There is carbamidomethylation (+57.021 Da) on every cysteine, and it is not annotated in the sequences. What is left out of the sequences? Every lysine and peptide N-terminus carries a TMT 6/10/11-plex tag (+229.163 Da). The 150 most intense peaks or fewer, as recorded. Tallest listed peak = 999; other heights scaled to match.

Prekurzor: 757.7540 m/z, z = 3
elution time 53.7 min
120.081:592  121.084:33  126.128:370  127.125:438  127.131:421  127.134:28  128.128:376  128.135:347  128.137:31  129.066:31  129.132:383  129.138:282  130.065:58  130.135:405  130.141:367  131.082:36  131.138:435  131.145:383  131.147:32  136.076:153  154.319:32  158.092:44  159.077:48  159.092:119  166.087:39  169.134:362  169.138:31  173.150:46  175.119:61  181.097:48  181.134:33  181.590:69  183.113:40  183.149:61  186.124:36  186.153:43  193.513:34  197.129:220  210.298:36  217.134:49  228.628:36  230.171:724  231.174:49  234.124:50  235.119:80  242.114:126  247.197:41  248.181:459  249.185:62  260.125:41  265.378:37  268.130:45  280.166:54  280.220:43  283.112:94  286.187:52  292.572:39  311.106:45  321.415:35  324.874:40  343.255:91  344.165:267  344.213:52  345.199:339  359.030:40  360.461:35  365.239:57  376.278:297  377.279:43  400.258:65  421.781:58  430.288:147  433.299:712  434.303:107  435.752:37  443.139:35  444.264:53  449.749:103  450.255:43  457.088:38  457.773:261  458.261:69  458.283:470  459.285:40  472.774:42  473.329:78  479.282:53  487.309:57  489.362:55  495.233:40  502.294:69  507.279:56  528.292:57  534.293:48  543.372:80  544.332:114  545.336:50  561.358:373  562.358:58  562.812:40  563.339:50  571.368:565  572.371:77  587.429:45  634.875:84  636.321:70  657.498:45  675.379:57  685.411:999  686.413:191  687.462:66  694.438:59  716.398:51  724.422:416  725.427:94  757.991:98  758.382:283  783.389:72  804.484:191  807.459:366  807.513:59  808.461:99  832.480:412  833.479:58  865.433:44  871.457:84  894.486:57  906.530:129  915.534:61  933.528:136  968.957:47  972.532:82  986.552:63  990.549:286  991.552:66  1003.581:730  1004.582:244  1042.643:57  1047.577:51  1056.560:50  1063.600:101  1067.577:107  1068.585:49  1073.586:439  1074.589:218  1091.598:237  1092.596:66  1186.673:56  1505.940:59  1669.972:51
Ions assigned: 376.278 y1; 433.299 y2; 561.358 y3; 724.422 y4; 871.457 y5; 1067.577 y7; 534.293 y7 2+; 345.199 b1; 458.283 b2; 571.368 b3; 685.411 b4; 832.480 b5; 933.528 b6; 990.549 b7; 1091.598 b8; 544.332 y3-NH3; 807.459 y5-CH4SO; 906.530 y6-CH4SO; 1003.581 y7-CH4SO; 502.294 y7-CH4SO 2+; 972.532 b7-H2O; 1073.586 b8-H2O; 1186.673 b9-H2O; 430.288 a2; 543.372 a3; 804.484 a5; 1063.600 a8; 131.082 int. TG-CO; 159.077 int. TG; 169.134 int. PV-CO; 197.129 int. PV; 242.114 int. TGT-H2O; 260.125 int. TGT; 283.112 int. M[Oxidation]Y-CO; 311.106 int. M[Oxidation]Y; 344.165 int. PVM[Oxidation]; 120.081 imm F; 136.076 imm Y; 230.171 tag ion; 126.128 reporter ion; 127.125 reporter ion; 127.131 reporter ion; 127.134 reporter ion; 128.128 reporter ion; 128.135 reporter ion; 128.137 reporter ion; 129.132 reporter ion; 129.138 reporter ion; 130.135 reporter ion; 130.141 reporter ion; 131.138 reporter ion; 131.145 reporter ion; 131.147 reporter ion; 121.084 imm F isotope; 231.174 tag ion isotope; 377.279 y1 isotope; 434.303 y2 isotope; 459.285 b2 isotope; 545.336 y3-NH3 isotope; 562.358 y3 isotope; 572.371 b3 isotope; 686.413 b4 isotope; 725.427 y4 isotope; 808.461 y5-CH4SO isotope; 833.479 b5 isotope; 991.552 b7 isotope; 1004.582 y7-CH4SO isotope; 1068.585 y7 isotope; 1074.589 b8-H2O isotope; 1092.596 b8 isotope
Candidate: DLLNFTGTIPVM[Oxidation]YQGK
Assignment confidence: 0.99
Other contenders: none close
Elemental formula: C98[13C]8H169N21[15N]2O29S
Calculated mass: 2270.2386 Da
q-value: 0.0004
Precursor neutral mass: 2270.240 Da
Residues the ladder does not order: P10-V11

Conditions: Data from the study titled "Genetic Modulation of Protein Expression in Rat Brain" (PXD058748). organism=Rattus norvegicus. Sample details: material: whole brain. Proteins were proteolysed with trypsin. Instrument = Orbitrap Fusion; fragmentation = HCD.